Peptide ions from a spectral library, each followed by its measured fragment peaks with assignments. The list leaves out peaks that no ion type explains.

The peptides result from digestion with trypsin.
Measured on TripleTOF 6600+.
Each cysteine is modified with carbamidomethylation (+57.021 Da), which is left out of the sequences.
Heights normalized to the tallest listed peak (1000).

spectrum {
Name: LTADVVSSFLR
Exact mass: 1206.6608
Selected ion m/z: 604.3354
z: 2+
| m/z | Relative | label |
| :-: | :-: | :-: |
| 187.147 | 308 | a2 |
| 197.130 | 154 | b2-H2O |
| 215.138 | 231 | b2 |
| 268.162 | 154 | b3-H2O |
| 401.202 | 231 | b4 |
| 547.791 | 136 | y10^2 |
| 599.351 | 154 | b6 |
| 609.334 | 616 | y5 |
| 708.404 | 1000 | y6 |
| 807.476 | 385 | y7 |
| 922.486 | 308 | y8 |
| 993.537 | 769 | y9 |
| 1094.586 | 461 | y10 |
}
How sure: 0.99

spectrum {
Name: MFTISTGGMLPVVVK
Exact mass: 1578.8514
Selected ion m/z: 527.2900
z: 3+
| m/z | Relative | label |
| :-: | :-: | :-: |
| 104.050 | 223 | imm M |
| 120.082 | 111 | imm F |
| 246.182 | 111 | y2 |
| 251.122 | 111 | a2 |
| 327.737 | 111 | y6^2 |
| 541.373 | 1000 | y5 |
| 654.456 | 611 | y6 |
| 777.355 | 167 | b8-H2O |
| 795.378 | 278 | b8 |
| 842.533 | 145 | y8 |
| 899.550 | 167 | y9 |
| 908.401 | 111 | b9-H2O |
| 1087.629 | 111 | y11 |
}
How sure: 0.99